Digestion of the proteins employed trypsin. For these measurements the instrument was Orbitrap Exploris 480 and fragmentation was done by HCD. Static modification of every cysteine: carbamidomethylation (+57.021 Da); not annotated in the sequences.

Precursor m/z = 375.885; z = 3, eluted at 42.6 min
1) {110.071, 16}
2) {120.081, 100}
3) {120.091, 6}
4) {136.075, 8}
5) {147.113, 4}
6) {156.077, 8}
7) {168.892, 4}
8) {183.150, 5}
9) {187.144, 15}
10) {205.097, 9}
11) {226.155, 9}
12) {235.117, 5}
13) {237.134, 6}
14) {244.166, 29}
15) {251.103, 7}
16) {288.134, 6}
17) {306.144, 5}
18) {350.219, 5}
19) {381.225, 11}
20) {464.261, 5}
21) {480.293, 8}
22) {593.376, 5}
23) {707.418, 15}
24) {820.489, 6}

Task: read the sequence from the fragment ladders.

The uncharged mass of the precursor at m/z 375.885 (3+) is 1124.633 Da.

Series: y; read from: C-terminus; start: water plus a proton (19.018):
y1 147.113: +128.095 = K
y2 244.166: +97.053 = P
y3 381.225: +137.059 = H
y4 480.293: +99.068 = V
y5 593.376: +113.083 = L/I
y6 707.418: +114.042 = N
What remains between the final y ion and the whole peptide (MH+)? 418.22 = a stretch of undetermined residues

b series, N-terminal end first, starting from the mass of a proton (1.007):
b2 205.097: +204.090 = a mass that would fit F + G
b3 306.144: +101.047 = T

The complement of y 707.418 lies 113.09 from b 306.144: L/I

That gives <gap 204.090>TLNLVHPK; these steps do not settle the rest. Mass does not tell L from I, so L stands for either.

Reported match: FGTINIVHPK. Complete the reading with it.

Gap 204.090 -> FG (204.090)
Peptide mass: 1124.634 Da (calculated).

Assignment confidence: 0.99
Matched peaks:
y1 147.113
y2 244.166
y3 381.225
y4 480.293
y5 593.376
y6 707.418
b2 205.097
b3 306.144
y2-H2O 226.155
b3-H2O 288.134
internal-HP 235.117
internal-VH 237.134
internal-IVH 350.219
internal-NIVH 464.261
immonium H 110.071
immonium F 120.081